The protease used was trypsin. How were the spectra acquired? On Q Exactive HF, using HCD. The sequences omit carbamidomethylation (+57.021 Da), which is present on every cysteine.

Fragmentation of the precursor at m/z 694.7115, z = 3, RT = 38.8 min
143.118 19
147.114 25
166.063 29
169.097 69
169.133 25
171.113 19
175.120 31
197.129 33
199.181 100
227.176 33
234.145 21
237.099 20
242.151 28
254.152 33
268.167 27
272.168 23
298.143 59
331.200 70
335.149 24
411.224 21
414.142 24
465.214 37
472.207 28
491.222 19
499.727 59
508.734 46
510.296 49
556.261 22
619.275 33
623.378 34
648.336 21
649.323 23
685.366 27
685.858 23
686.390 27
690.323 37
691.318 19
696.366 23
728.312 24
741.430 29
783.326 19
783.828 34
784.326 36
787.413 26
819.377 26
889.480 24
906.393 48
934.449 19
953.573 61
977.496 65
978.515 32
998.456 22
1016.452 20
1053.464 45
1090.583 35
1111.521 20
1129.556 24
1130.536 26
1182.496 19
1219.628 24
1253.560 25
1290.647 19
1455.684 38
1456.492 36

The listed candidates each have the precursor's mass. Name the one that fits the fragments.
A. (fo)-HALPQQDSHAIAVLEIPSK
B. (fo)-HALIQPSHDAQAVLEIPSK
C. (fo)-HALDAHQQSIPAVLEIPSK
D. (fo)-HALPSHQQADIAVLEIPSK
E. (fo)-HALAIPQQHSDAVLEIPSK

C. b and y ions with a match: 6 for A, 6 for B, 11 for C, 6 for D and 6 for E.

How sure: 0.85
Ions assigned: 147.114 (y1), 166.063 (b1), 234.145 (y2), 237.099 (b2), 268.167 (int. PAV), 331.200 (y3), 465.214 (b4), 499.727 (b9-H2O 2+), 508.734 (b9 2+), 510.296 (int. PAVLE), 623.378 (int. PAVLEI), 649.323 (b12 2+), 953.573 (y9), 998.456 (b9-H2O), 1016.452 (b9), 1129.556 (b10)